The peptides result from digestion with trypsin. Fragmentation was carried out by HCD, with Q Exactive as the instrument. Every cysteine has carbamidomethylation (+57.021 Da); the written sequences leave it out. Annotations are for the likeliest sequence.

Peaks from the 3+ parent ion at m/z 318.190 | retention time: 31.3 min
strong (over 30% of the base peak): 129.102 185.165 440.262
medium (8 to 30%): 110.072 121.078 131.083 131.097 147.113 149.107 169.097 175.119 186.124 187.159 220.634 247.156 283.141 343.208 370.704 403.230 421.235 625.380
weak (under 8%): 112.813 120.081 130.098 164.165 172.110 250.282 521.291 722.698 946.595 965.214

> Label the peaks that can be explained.
y1 +R = 175.12 | y3 +PA = 343.21 | y3++ = 172.11 | y4 +P = 440.26 | y4++ = 220.63 | y6 +GK = 625.38 | y7++ +D = 370.70 | a2 = 185.17 | internal PA = 169.10 | internal GK = 186.12

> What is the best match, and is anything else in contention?
1. LVDGKPPAR, 99%

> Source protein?
Eukaryotic translation initiation factor 3 subunit D (LOC112290425, A0A7I4APD6), residues 85 to 93; number of other genes with the same peptide: 1.